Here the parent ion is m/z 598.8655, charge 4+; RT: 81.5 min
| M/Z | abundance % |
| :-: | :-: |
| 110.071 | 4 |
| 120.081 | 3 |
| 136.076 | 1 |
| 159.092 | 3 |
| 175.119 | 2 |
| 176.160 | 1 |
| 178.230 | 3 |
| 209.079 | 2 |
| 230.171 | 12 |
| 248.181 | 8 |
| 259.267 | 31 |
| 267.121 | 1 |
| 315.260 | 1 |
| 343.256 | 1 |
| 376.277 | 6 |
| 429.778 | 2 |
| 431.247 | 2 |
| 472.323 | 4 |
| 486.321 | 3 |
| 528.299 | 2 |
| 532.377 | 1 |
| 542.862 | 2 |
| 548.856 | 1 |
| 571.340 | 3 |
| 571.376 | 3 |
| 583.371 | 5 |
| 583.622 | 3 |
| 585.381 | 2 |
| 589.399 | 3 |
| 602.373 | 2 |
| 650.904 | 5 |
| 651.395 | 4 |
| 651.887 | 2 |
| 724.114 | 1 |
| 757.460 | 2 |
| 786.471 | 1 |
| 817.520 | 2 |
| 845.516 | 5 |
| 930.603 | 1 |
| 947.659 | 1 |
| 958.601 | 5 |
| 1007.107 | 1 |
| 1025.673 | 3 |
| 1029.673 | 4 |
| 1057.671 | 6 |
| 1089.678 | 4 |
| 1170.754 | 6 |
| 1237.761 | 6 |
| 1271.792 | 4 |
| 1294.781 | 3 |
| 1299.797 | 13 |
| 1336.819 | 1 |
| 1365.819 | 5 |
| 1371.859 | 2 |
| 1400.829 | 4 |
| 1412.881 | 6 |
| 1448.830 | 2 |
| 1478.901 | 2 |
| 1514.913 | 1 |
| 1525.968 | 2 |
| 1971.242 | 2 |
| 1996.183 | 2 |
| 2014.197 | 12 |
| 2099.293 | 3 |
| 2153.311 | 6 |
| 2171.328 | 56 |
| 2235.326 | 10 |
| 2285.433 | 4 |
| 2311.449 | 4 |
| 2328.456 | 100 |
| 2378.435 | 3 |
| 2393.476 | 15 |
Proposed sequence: [TMT6plex]-EK[TMT6plex]EIVLEILTSM[Oxidation]K[TMT6plex]R (very likely)
Modifications: a TMT 6/10/11-plex tag on the N-terminus, a TMT 6/10/11-plex tag on K2, oxidation on M12 and a TMT 6/10/11-plex tag on K13
Chemical formula: C98[13C]12H193N22[15N]3O30S
Calculated mass: 2391.4380 Da
Precursor mass error: -2.1 ppm
Explained intensity: 16%
Bond coverage: 9 of 13
Matched peaks: 175.12 -> y1, 230.17 -> whole tag, 532.38 -> y2, 817.52 -> a3, 845.52 -> b3, 930.60 -> a4, 958.60 -> b4, 1029.67 -> a5, 1057.67 -> b5, 1170.75 -> b6, 1271.79 -> y9-64, 1299.80 -> b7, 1412.88 -> b8, 1525.97 -> b9

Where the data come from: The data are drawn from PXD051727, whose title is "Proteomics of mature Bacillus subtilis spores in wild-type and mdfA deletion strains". This one is from Bacillus subtilis PY79. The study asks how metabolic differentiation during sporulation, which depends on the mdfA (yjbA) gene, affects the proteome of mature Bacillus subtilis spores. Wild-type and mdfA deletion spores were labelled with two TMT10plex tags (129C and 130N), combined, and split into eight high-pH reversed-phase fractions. Conditions of this sample: strain: PY79; material: mature spores; extract: high pH reversed-phase peptide fraction; fraction: 7. Protease for the digest: trypsin. Spectrometer: Orbitrap Fusion.